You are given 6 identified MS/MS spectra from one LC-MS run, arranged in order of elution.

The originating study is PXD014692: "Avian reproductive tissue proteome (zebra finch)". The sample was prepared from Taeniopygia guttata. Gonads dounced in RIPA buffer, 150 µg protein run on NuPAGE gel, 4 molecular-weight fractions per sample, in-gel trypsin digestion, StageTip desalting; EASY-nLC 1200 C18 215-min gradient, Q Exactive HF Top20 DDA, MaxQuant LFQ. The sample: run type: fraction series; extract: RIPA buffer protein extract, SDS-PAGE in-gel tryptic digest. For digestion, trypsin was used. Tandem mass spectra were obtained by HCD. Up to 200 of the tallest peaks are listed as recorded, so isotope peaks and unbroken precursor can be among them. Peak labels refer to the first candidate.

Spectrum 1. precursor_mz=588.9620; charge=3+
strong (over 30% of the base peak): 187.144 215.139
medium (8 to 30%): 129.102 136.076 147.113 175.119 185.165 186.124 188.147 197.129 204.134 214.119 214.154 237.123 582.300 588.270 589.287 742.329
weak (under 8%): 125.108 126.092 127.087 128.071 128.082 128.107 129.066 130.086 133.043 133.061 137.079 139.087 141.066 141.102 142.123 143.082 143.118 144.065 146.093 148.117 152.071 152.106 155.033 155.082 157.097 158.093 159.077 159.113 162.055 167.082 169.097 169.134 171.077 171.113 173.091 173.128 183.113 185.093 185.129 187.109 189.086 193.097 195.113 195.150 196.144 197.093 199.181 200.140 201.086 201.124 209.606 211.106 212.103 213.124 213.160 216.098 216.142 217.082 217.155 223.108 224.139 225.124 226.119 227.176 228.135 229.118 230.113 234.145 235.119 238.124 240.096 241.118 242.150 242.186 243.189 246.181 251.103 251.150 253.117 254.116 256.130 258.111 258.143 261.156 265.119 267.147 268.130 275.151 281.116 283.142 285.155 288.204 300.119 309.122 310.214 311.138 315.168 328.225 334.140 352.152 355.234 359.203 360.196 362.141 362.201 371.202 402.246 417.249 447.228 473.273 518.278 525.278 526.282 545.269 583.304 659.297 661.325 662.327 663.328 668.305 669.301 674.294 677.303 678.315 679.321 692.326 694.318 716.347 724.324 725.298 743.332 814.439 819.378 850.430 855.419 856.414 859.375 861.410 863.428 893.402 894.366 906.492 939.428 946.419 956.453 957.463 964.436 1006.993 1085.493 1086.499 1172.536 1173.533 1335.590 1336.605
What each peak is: 147.113: y1 | 234.145: y2 | 371.202: y3 | 525.278: y5 | 582.300: y6 | 742.329: y7 | 855.419: y8 | 956.453: y9 | 1172.536: y11 | 1335.590: y12 | 668.305: y12(2+) | 215.139: b2 | 328.225: b3 | 129.102: y1-H2O | 130.086: y1-NH3 | 283.142: y6-NH3(2+) | 724.324: y7-H2O | 725.298: y7-NH3 | 939.428: y9-NH3 | 659.297: y12-H2O(2+) | 197.129: b2-H2O | 310.214: b3-H2O | 187.144: a2 | 127.087: int GP-CO | 155.082: int GP | 189.086: int SE-CO | 199.181: int IL-CO | 212.103: int GPG | 217.082: int SE | 223.108: int YS-CO | 227.176: int IL | 237.123: int TY-CO | 251.103: int YS | 265.119: int TY | 334.140: int TYS-H2O | 352.152: int TYS | 133.043: imm(C(cam)) | 136.076: imm(Y) | 137.079: imm(Y) iso1 | 148.117: y1 iso1 | 188.147: a2 iso1 | 216.142: b2 iso1 | 238.124: int TY-CO iso1 | 526.282: y5 iso1 | 583.304: y6 iso1 | 743.332: y7 iso1 | 957.463: y9 iso1 | 1173.533: y11 iso1 | 1336.605: y12 iso1
Peptide: TILTYSETLC(cam)GPGHSK isolated at M+1
Conf.: confident, 99%
Intensity explained: 50% | Residues the ladder does not order: T1-I2, S6-E7, P12-G13

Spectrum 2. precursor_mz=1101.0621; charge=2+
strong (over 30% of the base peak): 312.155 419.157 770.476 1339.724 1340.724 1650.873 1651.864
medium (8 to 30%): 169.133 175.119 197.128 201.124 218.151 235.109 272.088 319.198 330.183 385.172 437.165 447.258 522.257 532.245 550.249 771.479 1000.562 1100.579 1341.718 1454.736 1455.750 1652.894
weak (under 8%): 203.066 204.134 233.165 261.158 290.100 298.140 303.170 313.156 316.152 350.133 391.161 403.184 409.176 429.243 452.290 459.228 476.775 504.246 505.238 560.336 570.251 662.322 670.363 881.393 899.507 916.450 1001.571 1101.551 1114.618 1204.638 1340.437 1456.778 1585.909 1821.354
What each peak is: 218.151: y2 | 319.198: y3 | 447.258: y4 | 560.336: y5 | 770.476: y7 | 899.507: y8 | 1000.562: y9 | 1114.618: y10 | 1339.724: y12 | 670.363: y12(2+) | 1454.736: y13 | 1650.873: y15 | 201.124: b2 | 316.152: b3 | 403.184: b4 | 550.249: b5 | 429.243: y4-H2O | 298.140: b3-H2O | 385.172: b4-H2O | 532.245: b5-H2O | 522.257: a5 | 169.133: int PV-CO | 197.128: int PV | 203.066: int SD | 235.109: int SF | 272.088: int SDS-H2O | 290.100: int SDS | 312.155: int PVD | 350.133: int DSF | 437.165: int SDSF | 452.290: int PLIQ | 459.228: int FPVD | 570.251: int PQNTE | 313.156: int PVD iso1 | 771.479: y7 iso1 | 1001.571: y9 iso1 | 1340.724: y12 iso1 | 1341.718: y12 iso2 | 1455.750: y13 iso1 | 1651.864: y15 iso1
Peptide: ISDSFPVDPQNTEPLIQTAK isolated at M+1
Conf.: confident, 99%
Intensity explained: 79% | Residues the ladder does not order: I1-S2, P6-V7, P9-Q10, P14-L15, A19-K20

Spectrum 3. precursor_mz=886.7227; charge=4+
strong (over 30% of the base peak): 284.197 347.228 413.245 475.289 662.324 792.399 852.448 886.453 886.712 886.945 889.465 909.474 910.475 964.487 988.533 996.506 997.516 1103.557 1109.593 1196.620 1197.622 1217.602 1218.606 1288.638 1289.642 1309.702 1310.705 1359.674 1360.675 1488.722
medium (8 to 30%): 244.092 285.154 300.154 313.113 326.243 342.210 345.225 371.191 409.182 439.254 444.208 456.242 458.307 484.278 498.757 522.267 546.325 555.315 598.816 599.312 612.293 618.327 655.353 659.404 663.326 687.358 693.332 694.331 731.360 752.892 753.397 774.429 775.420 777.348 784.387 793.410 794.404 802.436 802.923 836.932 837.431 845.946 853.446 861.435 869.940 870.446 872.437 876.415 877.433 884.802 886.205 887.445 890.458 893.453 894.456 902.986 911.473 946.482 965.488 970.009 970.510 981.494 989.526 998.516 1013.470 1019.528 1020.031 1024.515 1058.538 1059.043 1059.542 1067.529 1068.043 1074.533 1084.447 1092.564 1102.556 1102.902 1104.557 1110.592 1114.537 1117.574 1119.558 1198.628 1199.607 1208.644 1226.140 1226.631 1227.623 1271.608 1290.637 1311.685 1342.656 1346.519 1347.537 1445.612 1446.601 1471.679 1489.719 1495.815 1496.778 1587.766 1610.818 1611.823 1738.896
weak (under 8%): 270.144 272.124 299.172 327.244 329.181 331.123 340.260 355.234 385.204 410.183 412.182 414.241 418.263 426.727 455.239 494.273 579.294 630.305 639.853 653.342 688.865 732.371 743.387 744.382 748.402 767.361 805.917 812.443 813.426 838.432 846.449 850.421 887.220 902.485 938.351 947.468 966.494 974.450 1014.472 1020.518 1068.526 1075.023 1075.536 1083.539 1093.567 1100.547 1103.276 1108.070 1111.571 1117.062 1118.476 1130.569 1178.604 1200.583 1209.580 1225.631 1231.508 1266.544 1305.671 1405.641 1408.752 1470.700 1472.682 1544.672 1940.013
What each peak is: 345.225: y3 | 458.307: y4 | 618.327: y5 | 852.448: y7 | 426.727: y7(2+) | 909.474: y8 | 455.239: y8(2+) | 996.506: y9 | 498.757: y9(2+) | 1109.593: y10 | 1196.620: y11 | 598.816: y11(2+) | 1309.702: y12 | 655.353: y12(2+) | 1408.752: y13 | 1495.815: y14 | 748.402: y14(2+) | 1610.818: y15 | 805.917: y15(2+) | 1738.896: y16 | 869.940: y16(2+) | 970.009: y18(2+) | 1019.528: y19(2+) | 1225.631: y24(2+) | 988.533: y29(3+) | 409.182: b4 | 522.267: b5 | 579.294: b6 | 693.332: b7 | 792.399: b8 | 893.453: b9 | 964.487: b10 | 1092.564: b11 | 1305.671: b14 | 653.342: b14(2+) | 688.865: b15(2+) | 752.892: b16(2+) | 802.436: b17(2+) | 845.946: b18(2+) | 902.485: b19(2+) | 1067.529: b22(2+) | 1117.062: b23(2+) | 1178.604: y11-H2O | 861.435: y16-NH3(2+) | 876.415: b9-NH3 | 946.482: b10-H2O | 947.468: b10-NH3 | 1288.638: b14-NH3 | 1359.674: b15-NH3 | 744.382: b16-NH3(2+) | 836.932: b18-H2O(2+) | 837.431: b18-NH3(2+) | 1058.538: b22-H2O(2+) | 1108.070: b23-H2O(2+) | 1208.644: b25-NH3(2+) | 494.273: a5 | 244.092: int QD | 272.124: int VGD | 284.197: int IIG | 285.154: int LGN | 299.172: int VAQ | 313.113: int QDS-H2O | 329.181: int SIQ | 331.123: int QDS | 444.208: int SIQD | 410.183: b4 iso1 | 694.331: b7 iso1 | 753.397: b16(2+) iso1 | 846.449: b18(2+) iso1 | 853.446: y7 iso1 | 870.446: y16(2+) iso1 | 894.456: b9 iso1 | 902.986: b19(2+) iso1 | 910.475: y8 iso1 | 911.473: y8 iso2 | 965.488: b10 iso1 | 966.494: b10 iso2 | 970.510: y18(2+) iso1 | 997.516: y9 iso1 | 998.516: y9 iso2 | 1020.031: y19(2+) iso1 | 1059.043: b22-H2O(2+) iso1 | 1059.542: b22-H2O(2+) iso2 | 1093.567: b11 iso1 | 1110.592: y10 iso1 | 1197.622: y11 iso1 | 1198.628: y11 iso2 | 1226.140: y24(2+) iso1 | 1289.642: b14-NH3 iso1 | 1290.637: b14-NH3 iso2 | 1310.705: y12 iso1 | 1360.675: b15-NH3 iso1 | 1611.823: y15 iso1
Peptide: HVGDLGNVTAKGGVAQVSIQDSVISLSGPHC(cam)IIGR isolated at M+2
Conf.: probable, 90%
Alternatives: HVGDLGNVTAKGGVAQVSIQ(deam)DSVISLSGPHC(cam)IIGR isolated at M+1 - unlikely, 5%
Intensity explained: 52% | Residues the ladder does not order: H1-D4, G12-V14, P29-H30, I33-R35

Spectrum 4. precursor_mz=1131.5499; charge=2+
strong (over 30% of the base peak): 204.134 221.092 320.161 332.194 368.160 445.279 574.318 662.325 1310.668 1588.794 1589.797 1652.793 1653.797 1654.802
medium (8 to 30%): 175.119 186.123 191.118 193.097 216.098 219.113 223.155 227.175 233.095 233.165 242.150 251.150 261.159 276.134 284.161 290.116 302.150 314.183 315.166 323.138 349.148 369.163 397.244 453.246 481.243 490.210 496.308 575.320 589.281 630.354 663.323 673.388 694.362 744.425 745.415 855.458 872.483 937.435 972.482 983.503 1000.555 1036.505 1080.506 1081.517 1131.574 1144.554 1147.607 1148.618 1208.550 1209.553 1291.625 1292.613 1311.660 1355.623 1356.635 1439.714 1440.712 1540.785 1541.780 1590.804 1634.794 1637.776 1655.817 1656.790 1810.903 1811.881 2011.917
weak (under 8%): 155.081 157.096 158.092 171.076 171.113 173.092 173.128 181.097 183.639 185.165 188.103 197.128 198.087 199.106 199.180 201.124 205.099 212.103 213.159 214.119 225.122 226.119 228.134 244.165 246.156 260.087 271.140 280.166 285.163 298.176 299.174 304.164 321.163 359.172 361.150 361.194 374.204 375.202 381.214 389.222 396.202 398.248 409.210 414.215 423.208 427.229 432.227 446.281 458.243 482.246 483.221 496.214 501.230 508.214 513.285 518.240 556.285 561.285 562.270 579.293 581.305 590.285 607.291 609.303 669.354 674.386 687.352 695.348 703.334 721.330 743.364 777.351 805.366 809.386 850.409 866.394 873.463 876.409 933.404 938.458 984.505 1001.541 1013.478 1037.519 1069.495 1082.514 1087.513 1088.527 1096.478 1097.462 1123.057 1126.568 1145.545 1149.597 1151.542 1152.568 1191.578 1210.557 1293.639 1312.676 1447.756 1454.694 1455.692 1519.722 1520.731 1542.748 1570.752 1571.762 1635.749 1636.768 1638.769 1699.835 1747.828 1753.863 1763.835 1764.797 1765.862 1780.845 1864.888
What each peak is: 204.134: y2 | 332.194: y3 | 445.279: y4 | 574.318: y5 | 673.388: y6 | 744.425: y7 | 872.483: y8 | 1000.555: y9 | 1147.607: y10 | 1310.668: y11 | 1439.714: y12 | 1540.785: y13 | 1753.863: y15 | 1810.903: y16 | 219.113: b2 | 320.161: b3 | 508.214: b5 | 607.291: b6 | 721.330: b7 | 186.123: y2-H2O | 314.183: y3-H2O | 315.166: y3-NH3 | 855.458: y8-NH3 | 983.503: y9-NH3 | 1293.639: y11-NH3 | 1637.776: y14-NH3 | 1013.478: y18-NH3(2+) | 302.150: b3-H2O | 490.210: b5-H2O | 589.281: b6-H2O | 703.334: b7-H2O | 805.366: b8-NH3 | 933.404: b9-H2O | 1096.478: b10-H2O | 1097.462: b10-NH3 | 191.118: a2 | 579.293: a6 | 271.140: int GVN | 290.116: int TMG | 299.174: int QAV | 427.229: int QQAV | 321.163: b3 iso1 | 446.281: y4 iso1 | 575.320: y5 iso1 | 590.285: b6-H2O iso1 | 674.386: y6 iso1 | 984.505: y9-NH3 iso1 | 1148.618: y10 iso1 | 1311.660: y11 iso1 | 1440.712: y12 iso1 | 1541.780: y13 iso1 | 1638.769: y14-NH3 iso1
Peptide: FATMGVNTEYFQQAVEIQGK isolated at M+1
Conf.: confident, 99%
Intensity explained: 34% | Residues the ladder does not order: F1-A2, G19-K20

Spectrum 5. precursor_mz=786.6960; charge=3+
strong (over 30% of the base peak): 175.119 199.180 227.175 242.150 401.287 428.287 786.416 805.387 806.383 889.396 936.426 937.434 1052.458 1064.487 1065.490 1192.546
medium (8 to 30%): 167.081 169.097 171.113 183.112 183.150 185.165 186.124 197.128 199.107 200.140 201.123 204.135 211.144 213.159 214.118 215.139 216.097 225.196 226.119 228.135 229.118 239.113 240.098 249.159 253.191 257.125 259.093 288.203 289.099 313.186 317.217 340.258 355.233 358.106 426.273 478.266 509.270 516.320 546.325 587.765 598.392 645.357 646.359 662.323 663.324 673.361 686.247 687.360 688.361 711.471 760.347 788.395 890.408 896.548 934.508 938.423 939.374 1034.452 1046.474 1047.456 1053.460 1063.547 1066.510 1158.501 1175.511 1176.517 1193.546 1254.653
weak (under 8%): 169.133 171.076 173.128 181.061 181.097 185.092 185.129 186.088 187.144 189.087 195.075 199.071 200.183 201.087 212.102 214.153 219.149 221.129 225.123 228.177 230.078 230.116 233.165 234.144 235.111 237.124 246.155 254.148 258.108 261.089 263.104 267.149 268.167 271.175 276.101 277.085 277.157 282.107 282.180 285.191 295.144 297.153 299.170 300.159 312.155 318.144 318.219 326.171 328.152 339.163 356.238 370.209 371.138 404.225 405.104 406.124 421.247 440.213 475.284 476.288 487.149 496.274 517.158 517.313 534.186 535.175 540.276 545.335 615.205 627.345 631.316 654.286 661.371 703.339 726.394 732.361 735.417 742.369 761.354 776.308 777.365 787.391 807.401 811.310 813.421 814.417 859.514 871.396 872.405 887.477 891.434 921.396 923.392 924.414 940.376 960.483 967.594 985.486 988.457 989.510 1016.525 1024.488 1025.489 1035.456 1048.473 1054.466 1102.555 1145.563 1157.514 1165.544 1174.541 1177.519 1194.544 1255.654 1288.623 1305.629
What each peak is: 175.119: y1 | 288.203: y2 | 401.287: y3 | 645.357: y5 | 805.387: y6 | 936.426: y7 | 1064.487: y8 | 1192.546: y9 | 1305.629: y10 | 227.175: b2 | 355.233: b3 | 631.316: b5 | 760.347: b6 | 889.396: b7 | 1052.458: b8 | 1165.544: b9 | 271.175: y2-NH3 | 627.345: y5-H2O | 1046.474: y8-H2O | 1047.456: y8-NH3 | 1174.541: y9-H2O | 1175.511: y9-NH3 | 587.765: y9-H2O(2+) | 988.457: b8-CH4SO | 1034.452: b8-H2O | 199.180: a2 | 732.361: a6 | 201.123: int DL-CO | 214.153: int LQ-CO | 229.118: int DL | 242.150: int LQ | 249.159: int YI-CO | 257.125: int QQ | 259.093: int EE | 276.101: int QM(ox) | 277.085: int M(ox)E | 277.157: int YI | 370.209: int IQQ | 405.104: int C(cam)ED | 534.186: int QM(ox)EE | 200.183: a2 iso1 | 228.177: b2 iso1 | 356.238: b3 iso1 | 646.359: y5 iso1 | 761.354: b6 iso1 | 937.434: y7 iso1 | 1035.456: b8-H2O iso1 | 1053.460: b8 iso1 | 1054.466: b8 iso2 | 1065.490: y8 iso1 | 1176.517: y9-NH3 iso1 | 1177.519: y9-NH3 iso2 | 1193.546: y9 iso1 | 1194.544: y9 iso2
Peptide: ILQM(ox)EEEYIQQMC(cam)EDLIR isolated at M+1
Conf.: confident, 99%
Intensity explained: 48% | Residues the ladder does not order: M4-E5, E14-D15

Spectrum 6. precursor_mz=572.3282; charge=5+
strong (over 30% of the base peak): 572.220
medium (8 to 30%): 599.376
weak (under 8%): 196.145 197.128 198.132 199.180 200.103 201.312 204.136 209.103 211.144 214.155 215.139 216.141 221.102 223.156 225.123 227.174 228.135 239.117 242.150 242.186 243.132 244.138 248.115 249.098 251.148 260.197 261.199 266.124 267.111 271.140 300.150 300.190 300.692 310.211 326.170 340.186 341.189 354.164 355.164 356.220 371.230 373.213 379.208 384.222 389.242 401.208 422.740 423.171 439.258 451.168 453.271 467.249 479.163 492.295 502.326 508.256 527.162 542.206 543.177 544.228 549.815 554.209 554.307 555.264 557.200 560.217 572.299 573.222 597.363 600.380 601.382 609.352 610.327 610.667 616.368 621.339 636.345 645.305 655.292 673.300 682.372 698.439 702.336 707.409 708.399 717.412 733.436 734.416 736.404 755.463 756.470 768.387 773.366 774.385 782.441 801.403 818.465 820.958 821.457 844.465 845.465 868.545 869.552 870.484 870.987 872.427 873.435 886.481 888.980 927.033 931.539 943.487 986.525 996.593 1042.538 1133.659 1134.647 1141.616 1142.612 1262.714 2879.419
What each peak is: 260.197: y2 | 389.242: y3 | 502.326: y4 | 599.376: y5 | 300.190: y5(2+) | 698.439: y6 | 755.463: y7 | 868.545: y8 | 996.593: y9 | 1133.659: y10 | 1262.714: y11 | 820.958: y15(2+) | 870.484: y16(2+) | 927.033: y17(2+) | 271.140: b3 | 384.222: b4 | 242.186: y2-H2O | 371.230: y3-H2O | 986.525: b9-H2O | 242.150: int AVA | 310.211: int VPL | 340.186: int PLE | 379.208: int LQH | 453.271: int PLEL | 261.199: y2 iso1 | 300.692: y5(2+) iso1 | 341.189: int PLE iso1 | 600.380: y5 iso1 | 601.382: y5 iso2 | 756.470: y7 iso1 | 821.457: y15(2+) iso1 | 869.552: y8 iso1 | 870.987: y16(2+) iso1
Peptide: AAQIELLQHLVAVAHEHQLGVPLELK isolated at M+1
Conf.: probable, 95%
Intensity explained: 22% | Residues the ladder does not order: A1-Q3, E5-H9, A12-H15, L25-K26